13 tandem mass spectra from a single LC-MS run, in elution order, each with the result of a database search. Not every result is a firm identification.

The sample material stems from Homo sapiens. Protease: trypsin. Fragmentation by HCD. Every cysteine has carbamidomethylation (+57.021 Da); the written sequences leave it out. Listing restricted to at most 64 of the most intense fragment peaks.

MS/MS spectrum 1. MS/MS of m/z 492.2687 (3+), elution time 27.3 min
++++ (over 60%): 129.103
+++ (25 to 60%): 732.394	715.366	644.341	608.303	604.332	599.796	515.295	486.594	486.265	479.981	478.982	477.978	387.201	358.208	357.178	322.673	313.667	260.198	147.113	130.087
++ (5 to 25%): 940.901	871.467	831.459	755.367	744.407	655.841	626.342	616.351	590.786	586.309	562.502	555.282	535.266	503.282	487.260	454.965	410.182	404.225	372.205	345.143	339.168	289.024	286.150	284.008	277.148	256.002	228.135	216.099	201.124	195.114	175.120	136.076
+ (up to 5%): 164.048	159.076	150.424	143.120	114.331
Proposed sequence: RETKEVQTNELK - secure, 99%
Mods: none | Molecular formula: C61H107N19O23 | Calculated mass: 1473.7787 Da | Bond coverage: 9 of 11
Fragment assignments: [(129.10, "y1-H2O"), (130.09, "y1-NH3"), (147.11, "y1"), (216.10, "int TN"), (228.14, "int VQ"), (260.20, "y2"), (286.15, "b2"), (313.67, "b5-H2O²⁺"), (322.67, "b5²⁺"), (339.17, "int EVQ-H2O"), (345.14, "int TNE"), (357.18, "int EVQ"), (372.21, "b6²⁺"), (387.20, "b3"), (486.27, "parent-H2O³⁺"), (486.59, "parent-NH3³⁺"), (503.28, "y4"), (515.30, "b4"), (535.27, "b9-NH3²⁺"), (599.80, "b10-NH3²⁺"), (604.33, "y5"), (608.30, "b10²⁺"), (644.34, "b5"), (655.84, "b11-H2O²⁺"), (715.37, "y6-NH3"), (732.39, "y6"), (831.46, "y7"), (871.47, "b7")]

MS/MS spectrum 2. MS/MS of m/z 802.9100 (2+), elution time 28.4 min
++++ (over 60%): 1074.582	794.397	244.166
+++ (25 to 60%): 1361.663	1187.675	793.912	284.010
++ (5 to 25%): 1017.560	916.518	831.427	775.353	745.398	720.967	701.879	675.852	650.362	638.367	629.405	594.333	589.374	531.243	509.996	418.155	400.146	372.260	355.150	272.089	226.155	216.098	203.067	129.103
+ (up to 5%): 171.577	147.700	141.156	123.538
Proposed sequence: DSSQLGTDATKEKPK - secure, 99%
Mods: none | Molecular formula: C66H113N19O27 | Calculated mass: 1603.8053 Da | Bond coverage: 9 of 14
Fragment assignments: [(129.10, "y1-H2O"), (203.07, "b2"), (216.10, "int SQ"), (226.16, "y2-H2O"), (244.17, "y2"), (272.09, "b3-H2O"), (372.26, "y3"), (400.15, "b4-H2O"), (418.16, "b4"), (531.24, "b5"), (594.33, "y11²⁺"), (629.41, "y5"), (701.88, "y13²⁺"), (745.40, "y14²⁺"), (793.91, "parent-H2O²⁺"), (794.40, "parent-NH3²⁺"), (916.52, "y8"), (1017.56, "y9"), (1074.58, "y10"), (1187.68, "y11"), (1361.66, "b13")]

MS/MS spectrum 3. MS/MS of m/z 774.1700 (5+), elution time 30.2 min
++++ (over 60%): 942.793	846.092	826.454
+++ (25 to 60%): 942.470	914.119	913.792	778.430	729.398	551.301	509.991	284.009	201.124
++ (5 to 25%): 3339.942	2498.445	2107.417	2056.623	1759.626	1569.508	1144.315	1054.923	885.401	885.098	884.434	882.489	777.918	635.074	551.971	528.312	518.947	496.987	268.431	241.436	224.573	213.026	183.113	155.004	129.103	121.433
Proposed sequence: EVAENQQNQSSDPEEEKGSQPPPAAESQSSLRRQK with an M+1 precursor - outside chance, 20% / EVAENQQN(+0.98)QSSDPEEEKGSQPPPAAESQSSLRRQK - outside chance, 10% / EVAEN(+0.98)QQNQSSDPEEEKGSQPPPAAESQSSLRRQK - outside chance, 10% / EVAENQ(+0.98)QNQSSDPEEEKGSQPPPAAESQSSLRRQK - outside chance, 5%
Fragment assignments for the first candidate: [(129.10, "y1-H2O"), (201.12, "a2"), (518.95, "y14³⁺"), (551.30, "y15³⁺"), (729.40, "y13²⁺"), (777.92, "y14²⁺"), (826.45, "y15²⁺"), (846.09, "y23³⁺"), (884.43, "y24³⁺"), (942.47, "y26³⁺")]

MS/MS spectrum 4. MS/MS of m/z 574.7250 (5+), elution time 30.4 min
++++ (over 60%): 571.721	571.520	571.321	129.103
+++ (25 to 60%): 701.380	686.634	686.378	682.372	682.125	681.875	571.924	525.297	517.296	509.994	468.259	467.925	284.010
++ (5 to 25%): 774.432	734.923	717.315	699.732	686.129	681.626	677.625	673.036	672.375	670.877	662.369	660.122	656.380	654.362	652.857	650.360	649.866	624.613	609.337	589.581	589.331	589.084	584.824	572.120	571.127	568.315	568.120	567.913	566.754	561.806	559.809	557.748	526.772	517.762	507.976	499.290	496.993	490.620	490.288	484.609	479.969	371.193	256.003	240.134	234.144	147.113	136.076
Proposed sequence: KQEIKVEVKEEKPSVSKEEKPSVSK - secure, 99%
Mods: none | Molecular formula: C125H217N33O43 | Calculated mass: 2868.5808 Da | Bond coverage: 12 of 24
Fragment assignments: [(129.10, "y1-H2O"), (147.11, "y1"), (234.14, "y2"), (240.13, "b2-NH3"), (371.19, "int QEI"), (467.93, "y13³⁺"), (468.26, "y13³⁺ 13C"), (490.29, "b12³⁺"), (490.62, "b12³⁺ 13C"), (499.29, "b4"), (517.30, "y5"), (559.81, "y10²⁺"), (571.13, "parent-H2O⁵⁺"), (571.32, "parent-NH3⁵⁺"), (571.52, "parent-NH3⁵⁺ 13C"), (571.72, "parent-NH3⁵⁺ 13C2"), (571.92, "parent-NH3⁵⁺ 13C3"), (609.34, "y11²⁺"), (652.86, "y12²⁺"), (656.38, "b17³⁺"), (662.37, "b11-NH3²⁺"), (670.88, "b11²⁺"), (672.38, "y18³⁺"), (701.38, "y13²⁺"), (734.92, "b12²⁺"), (774.43, "y7")]

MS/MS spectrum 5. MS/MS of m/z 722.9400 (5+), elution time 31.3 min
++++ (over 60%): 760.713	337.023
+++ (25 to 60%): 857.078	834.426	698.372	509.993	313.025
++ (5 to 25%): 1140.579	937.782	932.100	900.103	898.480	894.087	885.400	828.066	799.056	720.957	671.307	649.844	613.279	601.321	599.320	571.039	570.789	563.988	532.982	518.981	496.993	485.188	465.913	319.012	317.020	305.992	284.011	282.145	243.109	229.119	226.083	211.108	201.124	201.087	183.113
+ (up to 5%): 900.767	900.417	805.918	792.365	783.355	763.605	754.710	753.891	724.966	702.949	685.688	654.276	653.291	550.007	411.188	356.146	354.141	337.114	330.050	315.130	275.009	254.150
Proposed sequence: EVAENQQNQSSDPEEEKGSQPPPAAESQSSLRR with an M+1 precursor - favoured, 75% / EVAENQQN(+0.98)QSSDPEEEKGSQPPPAAESQSSLRR - outside chance, 5%
Fragment assignments for the first candidate: [(201.09, "int AE"), (201.12, "a2"), (211.11, "b2-H2O"), (229.12, "b2"), (243.11, "int NQ"), (282.15, "b3-H2O"), (315.13, "int AEN"), (356.15, "int PEE"), (411.19, "b4-H2O"), (465.91, "y13³⁺"), (485.19, "int PEEE"), (599.32, "y17³⁺"), (601.32, "y11²⁺"), (649.84, "y12²⁺"), (653.29, "b6-H2O"), (654.28, "b6-NH3"), (671.31, "b6"), (698.37, "y13²⁺"), (753.89, "y14-NH3²⁺"), (760.71, "y21³⁺"), (799.06, "y22³⁺"), (805.92, "y15²⁺"), (828.07, "y23³⁺"), (834.43, "y16²⁺"), (857.08, "y24³⁺"), (898.48, "y17²⁺"), (937.78, "y26³⁺"), (1140.58, "y21²⁺")]

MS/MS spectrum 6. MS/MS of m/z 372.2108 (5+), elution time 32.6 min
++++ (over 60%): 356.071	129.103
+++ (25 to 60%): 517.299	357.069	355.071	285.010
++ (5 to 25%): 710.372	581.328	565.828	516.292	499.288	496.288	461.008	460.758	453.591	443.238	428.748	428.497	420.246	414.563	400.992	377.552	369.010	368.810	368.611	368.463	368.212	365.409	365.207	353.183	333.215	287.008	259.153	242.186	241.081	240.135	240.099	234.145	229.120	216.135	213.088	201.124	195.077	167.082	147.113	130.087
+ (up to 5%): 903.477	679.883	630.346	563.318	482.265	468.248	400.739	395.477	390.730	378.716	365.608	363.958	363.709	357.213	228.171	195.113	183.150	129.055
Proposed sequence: QEIKVEVKEEKPSVSK - probable, 90%
Mods: none | Molecular formula: C81H141N21O28 | Calculated mass: 1856.0255 Da | Bond coverage: 11 of 15
Fragment assignments: [(129.10, "y1-H2O"), (130.09, "y1-NH3"), (147.11, "y1"), (216.14, "y2-H2O"), (234.15, "y2"), (240.10, "b2-H2O"), (241.08, "b2-NH3"), (259.15, "y5²⁺"), (333.22, "y3"), (353.18, "b3-H2O"), (357.21, "int KVE"), (368.61, "parent-H2O⁵⁺"), (368.81, "parent-NH3⁵⁺"), (369.01, "parent-NH3⁵⁺ 13C"), (377.55, "y10³⁺"), (378.72, "y7-H2O²⁺"), (420.25, "y4"), (443.24, "y8-H2O²⁺"), (453.59, "y12³⁺"), (482.27, "b4-NH3"), (496.29, "y13³⁺"), (499.29, "b4"), (516.29, "y9²⁺"), (517.30, "y5"), (565.83, "y10²⁺"), (581.33, "b5-NH3"), (630.35, "y11²⁺"), (679.88, "y12²⁺"), (710.37, "b6-NH3"), (903.48, "y8")]

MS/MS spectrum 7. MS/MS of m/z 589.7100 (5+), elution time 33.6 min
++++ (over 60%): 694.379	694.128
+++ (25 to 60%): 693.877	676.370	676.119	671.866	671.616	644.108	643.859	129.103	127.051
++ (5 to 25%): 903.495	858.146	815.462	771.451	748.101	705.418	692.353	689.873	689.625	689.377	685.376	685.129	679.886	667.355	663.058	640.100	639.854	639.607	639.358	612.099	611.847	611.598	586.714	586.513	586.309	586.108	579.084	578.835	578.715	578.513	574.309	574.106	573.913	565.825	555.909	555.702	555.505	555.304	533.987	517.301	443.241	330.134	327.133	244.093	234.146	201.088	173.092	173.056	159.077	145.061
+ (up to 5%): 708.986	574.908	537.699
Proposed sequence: GDAEEMAQKKQEIKVEVKEEKPSVSK - probable, 90%
Mods: none | Molecular formula: C125H214N34O45S | Calculated mass: 2943.5223 Da | Bond coverage: 10 of 25
Fragment assignments: [(129.10, "y1-H2O"), (145.06, "a2"), (173.06, "b2"), (234.15, "y2"), (244.09, "b3"), (443.24, "y8-H2O²⁺"), (517.30, "y5"), (533.99, "y14³⁺"), (555.30, "y24⁵⁺"), (555.51, "y24⁵⁺ 13C"), (555.70, "y24⁵⁺ 13C2"), (565.83, "y10²⁺"), (586.11, "parent-H2O⁵⁺"), (586.31, "parent-NH3⁵⁺"), (586.51, "parent-NH3⁵⁺ 13C"), (586.71, "parent-NH3⁵⁺ 13C2"), (679.89, "y12²⁺"), (771.45, "y20³⁺"), (858.15, "y22³⁺"), (903.50, "y8")]

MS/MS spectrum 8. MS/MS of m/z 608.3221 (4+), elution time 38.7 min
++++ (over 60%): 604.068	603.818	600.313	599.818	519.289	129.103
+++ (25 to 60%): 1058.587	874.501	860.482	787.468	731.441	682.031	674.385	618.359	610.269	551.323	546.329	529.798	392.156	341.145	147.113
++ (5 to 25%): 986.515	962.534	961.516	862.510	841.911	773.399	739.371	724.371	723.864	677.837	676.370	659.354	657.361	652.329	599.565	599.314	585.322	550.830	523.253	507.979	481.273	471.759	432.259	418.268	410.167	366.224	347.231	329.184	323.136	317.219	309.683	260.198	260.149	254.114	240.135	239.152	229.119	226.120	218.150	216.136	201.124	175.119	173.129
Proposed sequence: EEKPSVSKVEMQPTELVSKER - secure, 99%
Mods: none | Molecular formula: C103H176N28O37S | Calculated mass: 2429.2472 Da | Bond coverage: 12 of 20
Fragment assignments: [(175.12, "y1"), (201.12, "int VE-CO"), (216.14, "int SK"), (226.12, "int QP"), (229.12, "int VE"), (260.15, "y4²⁺"), (309.68, "y5²⁺"), (366.22, "y6²⁺"), (432.26, "y3"), (481.27, "y8²⁺"), (519.29, "y4"), (529.80, "y9²⁺"), (585.32, "y10-NH3²⁺"), (603.82, "parent-H2O⁴⁺"), (604.07, "parent-NH3⁴⁺"), (618.36, "y5"), (652.33, "b6-H2O"), (659.35, "y11²⁺"), (677.84, "b12-H2O²⁺"), (682.03, "y18³⁺"), (723.86, "y12²⁺"), (724.37, "y12²⁺ 13C"), (731.44, "y6"), (739.37, "b7-H2O"), (773.40, "y13²⁺"), (841.91, "b15-NH3²⁺"), (860.48, "y7"), (1058.59, "y9")]

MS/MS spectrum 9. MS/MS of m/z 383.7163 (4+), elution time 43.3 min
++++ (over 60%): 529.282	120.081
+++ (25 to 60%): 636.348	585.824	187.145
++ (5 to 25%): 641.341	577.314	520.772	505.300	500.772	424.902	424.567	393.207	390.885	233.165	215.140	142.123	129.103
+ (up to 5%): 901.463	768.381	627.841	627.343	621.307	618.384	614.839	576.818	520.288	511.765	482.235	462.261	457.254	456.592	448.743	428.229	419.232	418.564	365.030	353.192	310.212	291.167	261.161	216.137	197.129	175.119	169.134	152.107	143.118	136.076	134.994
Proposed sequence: FLTLGSKFRYSGR - secure, 99%
Mods: none | Molecular formula: C71H110N20O18 | Calculated mass: 1530.8307 Da | Bond coverage: 9 of 12
Fragment assignments: [(120.08, "Imm-F"), (136.08, "Imm-Y"), (175.12, "y1"), (187.15, "int LT-CO"), (197.13, "int LT-H2O"), (215.14, "int LT"), (216.14, "int SK"), (233.17, "a2"), (261.16, "b2"), (353.19, "y9³⁺"), (390.89, "y10³⁺"), (393.21, "y6²⁺"), (424.57, "y11³⁺"), (424.90, "y11³⁺ 13C"), (448.74, "y7-NH3²⁺"), (457.25, "y7²⁺"), (462.26, "y12³⁺"), (482.24, "y4"), (500.77, "y8²⁺"), (520.77, "y9-NH3²⁺"), (529.28, "y9²⁺"), (576.82, "y10-H2O²⁺"), (577.31, "y10-NH3²⁺"), (585.82, "y10²⁺"), (621.31, "y5-NH3"), (627.34, "y11-H2O²⁺"), (627.84, "y11-NH3²⁺"), (636.35, "y11²⁺"), (768.38, "y6-NH3")]

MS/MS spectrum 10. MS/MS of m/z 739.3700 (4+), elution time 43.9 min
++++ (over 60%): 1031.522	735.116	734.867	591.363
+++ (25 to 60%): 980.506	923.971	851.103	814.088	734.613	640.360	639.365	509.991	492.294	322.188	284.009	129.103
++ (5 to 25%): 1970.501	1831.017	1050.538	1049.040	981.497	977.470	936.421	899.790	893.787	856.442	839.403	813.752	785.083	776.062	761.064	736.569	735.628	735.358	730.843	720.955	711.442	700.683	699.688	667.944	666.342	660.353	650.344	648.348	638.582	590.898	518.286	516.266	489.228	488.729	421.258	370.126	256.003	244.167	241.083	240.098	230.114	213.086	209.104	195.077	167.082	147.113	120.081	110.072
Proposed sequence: QEEQSAAIHISETLEQKPHFESSTVK with an M+1 precursor - probable, 90%
Mods: none | Molecular formula: C127H201N35O46 | Calculated mass: 2952.4465 Da | Bond coverage: 9 of 25
Fragment assignments: [(110.07, "Imm-H"), (120.08, "Imm-F"), (129.10, "y1-H2O"), (147.11, "y1"), (230.11, "a2"), (240.10, "b2-H2O"), (241.08, "b2-NH3"), (322.19, "int AIH"), (370.13, "b3-NH3"), (488.73, "b9-H2O²⁺"), (489.23, "b9-NH3²⁺"), (516.27, "y9²⁺"), (650.34, "y6"), (699.69, "y18³⁺"), (734.61, "parent-H2O⁴⁺"), (734.87, "parent-NH3⁴⁺"), (735.12, "parent-NH3⁴⁺ 13C"), (761.06, "y20³⁺"), (813.75, "y22³⁺"), (814.09, "y22³⁺ 13C"), (839.40, "b8-H2O"), (856.44, "y23³⁺"), (923.97, "y16²⁺"), (980.51, "y17²⁺"), (1031.52, "y9"), (1049.04, "y18²⁺")]

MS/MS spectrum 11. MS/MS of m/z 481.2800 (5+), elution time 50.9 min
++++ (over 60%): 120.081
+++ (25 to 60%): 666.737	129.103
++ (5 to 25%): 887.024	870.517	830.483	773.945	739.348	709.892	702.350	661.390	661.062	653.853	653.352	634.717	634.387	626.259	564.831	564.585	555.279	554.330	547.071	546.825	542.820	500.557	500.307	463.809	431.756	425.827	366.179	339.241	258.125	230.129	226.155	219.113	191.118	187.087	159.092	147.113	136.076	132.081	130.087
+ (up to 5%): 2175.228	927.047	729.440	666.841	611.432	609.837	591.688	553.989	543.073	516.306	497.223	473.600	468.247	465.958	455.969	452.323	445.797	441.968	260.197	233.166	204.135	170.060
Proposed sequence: FAWPKILKISYKRSNFYIK - secure, 99%
Mods: none | Molecular formula: C119H180N28O25 | Calculated mass: 2401.3674 Da | Bond coverage: 11 of 18
Fragment assignments: [(120.08, "Imm-F"), (129.10, "y1-H2O"), (130.09, "y1-NH3"), (136.08, "Imm-Y"), (147.11, "y1"), (159.09, "Imm-W"), (191.12, "a2"), (219.11, "b2"), (226.16, "int PK"), (230.13, "int AW-CO"), (258.13, "int AW"), (260.20, "y2"), (339.24, "int PKI"), (452.32, "int PKIL"), (473.60, "y11³⁺"), (553.99, "y13³⁺"), (591.69, "y14³⁺"), (609.84, "y9²⁺"), (634.39, "y15³⁺"), (634.72, "y15³⁺ 13C"), (653.35, "y10²⁺"), (653.85, "y10²⁺ 13C"), (666.74, "y16³⁺"), (709.89, "y11²⁺"), (729.44, "b12-H2O²⁺"), (773.95, "y12²⁺"), (830.48, "y13²⁺"), (887.02, "y14²⁺")]
Probably co-isolated: DHIMEIFSTYGK, 3+, precursor 480.90. Ions: y2 204.14, b3 366.18, y4 468.25, y5 555.28, b5 626.26, y6 702.35, b6 739.35

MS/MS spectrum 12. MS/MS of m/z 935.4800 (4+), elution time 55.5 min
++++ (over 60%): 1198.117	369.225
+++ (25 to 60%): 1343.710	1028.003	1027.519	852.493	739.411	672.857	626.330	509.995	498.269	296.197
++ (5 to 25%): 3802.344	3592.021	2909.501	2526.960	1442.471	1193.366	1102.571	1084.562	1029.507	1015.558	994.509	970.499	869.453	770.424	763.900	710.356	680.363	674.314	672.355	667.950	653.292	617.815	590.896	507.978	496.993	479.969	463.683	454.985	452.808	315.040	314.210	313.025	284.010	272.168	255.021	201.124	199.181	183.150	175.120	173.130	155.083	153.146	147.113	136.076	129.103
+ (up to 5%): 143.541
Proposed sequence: KREDAITQQNTIQNEAVN(+0.98)LLDPGSSYLLQEPPR - uncertain, 50% / KREDAITQQNTIQNEAVNLLDPGSSYLLQEPPR with an M+1 precursor - uncertain, 40%
Fragment assignments for the first candidate: [(136.08, "Imm-Y"), (155.08, "int PG"), (175.12, "y1"), (272.17, "y2"), (369.23, "y3"), (498.27, "y4"), (626.33, "y5"), (672.36, "y12²⁺"), (739.41, "y6"), (763.90, "b13²⁺"), (852.49, "y7"), (970.50, "b17²⁺"), (1015.56, "y8"), (1028.00, "b18²⁺"), (1084.56, "b19²⁺"), (1102.57, "y9"), (1343.71, "y12")]

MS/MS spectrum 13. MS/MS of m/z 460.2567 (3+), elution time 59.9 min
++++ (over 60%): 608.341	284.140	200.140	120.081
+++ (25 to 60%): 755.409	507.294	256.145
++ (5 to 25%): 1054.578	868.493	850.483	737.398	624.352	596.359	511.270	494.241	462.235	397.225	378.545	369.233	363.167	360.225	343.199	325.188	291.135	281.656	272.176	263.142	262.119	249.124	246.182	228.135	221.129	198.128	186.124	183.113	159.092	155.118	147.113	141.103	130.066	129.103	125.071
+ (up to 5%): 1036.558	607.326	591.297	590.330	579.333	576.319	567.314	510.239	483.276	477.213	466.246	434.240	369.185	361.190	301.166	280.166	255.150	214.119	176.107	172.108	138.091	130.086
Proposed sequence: NLPWLFTFNVK - secure, 99%
Mods: none | Molecular formula: C69H99N15O15 | Calculated mass: 1377.7445 Da | Bond coverage: 9 of 10
Fragment assignments: [(120.08, "Imm-F"), (129.10, "y1-H2O"), (130.09, "y1-NH3"), (147.11, "y1"), (159.09, "Imm-W"), (186.12, "int NV-CO"), (200.14, "a2"), (214.12, "int NV"), (221.13, "int FT-CO"), (228.14, "b2"), (246.18, "y2"), (249.12, "int FT"), (256.15, "int PW-CO"), (262.12, "int FN"), (284.14, "int PW"), (325.19, "b3"), (343.20, "y3-NH3"), (360.23, "y3"), (361.19, "int FNV"), (363.17, "int TFN"), (397.23, "int LPW"), (462.24, "int TFNV"), (483.28, "a4"), (494.24, "b4-NH3"), (507.29, "y4"), (510.24, "int FTFN"), (511.27, "b4"), (567.31, "y9-H2O²⁺"), (576.32, "y9²⁺"), (590.33, "y5-H2O"), (596.36, "a5"), (607.33, "b5-NH3"), (608.34, "y5"), (624.35, "b5"), (737.40, "y6-H2O"), (755.41, "y6"), (850.48, "y7-H2O"), (868.49, "y7"), (1036.56, "y8-H2O"), (1054.58, "y8")]